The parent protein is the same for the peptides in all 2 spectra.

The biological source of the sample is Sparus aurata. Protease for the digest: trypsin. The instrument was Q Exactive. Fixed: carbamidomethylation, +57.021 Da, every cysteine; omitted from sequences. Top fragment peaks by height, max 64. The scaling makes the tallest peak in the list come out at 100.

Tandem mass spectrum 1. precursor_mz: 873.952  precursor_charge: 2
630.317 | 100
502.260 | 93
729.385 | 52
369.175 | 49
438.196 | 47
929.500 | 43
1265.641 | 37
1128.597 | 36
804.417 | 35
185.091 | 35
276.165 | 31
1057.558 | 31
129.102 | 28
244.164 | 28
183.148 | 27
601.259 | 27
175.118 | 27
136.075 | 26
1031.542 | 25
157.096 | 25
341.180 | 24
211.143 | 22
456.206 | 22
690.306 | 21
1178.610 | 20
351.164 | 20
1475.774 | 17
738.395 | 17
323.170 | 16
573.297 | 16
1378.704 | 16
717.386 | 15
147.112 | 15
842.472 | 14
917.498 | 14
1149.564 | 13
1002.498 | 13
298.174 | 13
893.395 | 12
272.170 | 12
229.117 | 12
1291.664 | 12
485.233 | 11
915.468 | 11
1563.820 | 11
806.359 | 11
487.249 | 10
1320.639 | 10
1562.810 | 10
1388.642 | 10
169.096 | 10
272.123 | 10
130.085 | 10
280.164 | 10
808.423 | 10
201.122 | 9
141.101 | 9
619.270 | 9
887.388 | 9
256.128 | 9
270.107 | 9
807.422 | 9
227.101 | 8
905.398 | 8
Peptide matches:
  SPSPLSFNLSGSSTLPR (confident, 99%)
Ion assignments: 175.118 [y1+], 272.170 [y2+], 717.386 [y7+], 804.417 [y8+], 917.498 [y9+], 1031.542 [y10+], 1178.610 [y11+], 1265.641 [y12+], 1475.774 [y14+], 738.395 [y14++], 1562.810 [y15+], 185.091 [b2+], 272.123 [b3+], 369.175 [b4+], 729.385 [y14-H2O++], 351.164 [b4-H2O+], 157.096 [a2+], 341.180 [a4+], 280.164 [internal SPL-H2O], 298.174 [internal SPL], 1563.820 [y15+ M+1]

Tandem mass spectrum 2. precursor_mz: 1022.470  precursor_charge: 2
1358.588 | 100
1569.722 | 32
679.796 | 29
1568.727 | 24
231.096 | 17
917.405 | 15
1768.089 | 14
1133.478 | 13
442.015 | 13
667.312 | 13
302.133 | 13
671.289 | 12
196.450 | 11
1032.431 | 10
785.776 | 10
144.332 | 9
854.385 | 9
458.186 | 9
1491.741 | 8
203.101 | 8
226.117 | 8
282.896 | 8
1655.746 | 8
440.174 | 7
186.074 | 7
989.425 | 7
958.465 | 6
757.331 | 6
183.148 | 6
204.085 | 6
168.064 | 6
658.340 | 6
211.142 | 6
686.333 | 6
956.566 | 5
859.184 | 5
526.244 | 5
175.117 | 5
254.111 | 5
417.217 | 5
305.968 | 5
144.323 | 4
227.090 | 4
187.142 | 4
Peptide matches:
  TEASSPLPQTDSYSYNQR (confident, 99%)
Ion assignments: 175.117 [y1+], 417.217 [y3+], 667.312 [y5+], 917.405 [y7+], 1032.431 [y8+], 1133.478 [y9+], 1358.588 [y11+], 679.796 [y11++], 1568.727 [y13+], 1655.746 [y14+], 231.096 [b2+], 302.133 [b3+], 686.333 [b7+], 671.289 [y11-NH3++], 458.186 [b5-H2O+], 203.101 [a2+], 658.340 [a7+], 183.148 [internal PL-CO], 211.142 [internal PL], 226.117 [internal PQ], 1569.722 [y13+ M+1]

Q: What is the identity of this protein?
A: Protein phosphatase 1, regulatory subunit 13 like (ppp1r13l, A0A671XLK4).

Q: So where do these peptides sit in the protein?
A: TEASSPLPQTDSYSYNQR (127-144), SPSPLSFNLSGSSTLPR (217-233).

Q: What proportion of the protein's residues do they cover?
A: Together they cover 35 out of 796 residues (4%).